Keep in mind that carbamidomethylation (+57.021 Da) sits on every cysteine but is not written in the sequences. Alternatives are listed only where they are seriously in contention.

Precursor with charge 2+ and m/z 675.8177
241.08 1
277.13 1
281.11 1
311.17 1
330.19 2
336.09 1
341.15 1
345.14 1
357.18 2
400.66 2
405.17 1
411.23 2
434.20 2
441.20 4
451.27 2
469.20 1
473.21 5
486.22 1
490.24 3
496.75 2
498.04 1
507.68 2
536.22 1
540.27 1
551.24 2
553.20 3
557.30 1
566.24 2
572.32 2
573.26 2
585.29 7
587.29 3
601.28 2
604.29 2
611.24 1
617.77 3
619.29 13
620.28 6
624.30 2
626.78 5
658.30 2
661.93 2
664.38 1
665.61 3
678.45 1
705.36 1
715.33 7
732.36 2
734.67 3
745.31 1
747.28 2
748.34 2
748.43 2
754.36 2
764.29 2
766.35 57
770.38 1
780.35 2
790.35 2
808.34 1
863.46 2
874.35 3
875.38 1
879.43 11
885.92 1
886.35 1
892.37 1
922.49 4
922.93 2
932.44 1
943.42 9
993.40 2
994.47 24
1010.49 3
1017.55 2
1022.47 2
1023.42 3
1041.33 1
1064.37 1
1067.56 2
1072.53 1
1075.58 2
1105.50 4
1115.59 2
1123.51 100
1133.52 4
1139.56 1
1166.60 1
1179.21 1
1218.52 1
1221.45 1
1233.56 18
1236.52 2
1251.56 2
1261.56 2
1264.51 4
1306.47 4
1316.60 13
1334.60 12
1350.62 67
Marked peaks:
y3: 490.24
y4: 619.29
y5: 766.35
y6: 879.43
y7: 994.47
y8: 1123.51
y9: 1251.56
b3: 357.18
b5: 585.29
b6: 732.36
y3-NH3: 473.21
y4-H2O: 601.28
y5-H2O: 748.34
y8-H2O: 1105.50
y9-H2O: 1233.56
y9-NH3^2: 617.77
b6-NH3: 715.33
a5: 557.30
int(QEDI): 486.22
Call: VQEDIFEEWR
ID confidence: 99%
Chemical formula: C61H87N15O20
Mass error: -3.2 ppm
Matched intensity: 51%
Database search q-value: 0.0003
Residues the ladder does not order: E8-R10

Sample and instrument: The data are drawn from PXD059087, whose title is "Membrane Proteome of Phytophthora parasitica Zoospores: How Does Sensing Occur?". Source species: Phytophthora nicotianae. Experimental condition: material: zoospore cell body membrane fraction; time: zoospore stage; medium: V8 liquid medium, then 2% water agar for 7 days, zoospores released in water; extract: membrane-enriched (Mem-PER), SDS-PAGE gel band in-gel tryptic digest. The peptides come from proteins digested with trypsin. MS/MS acquired on timsTOF Pro.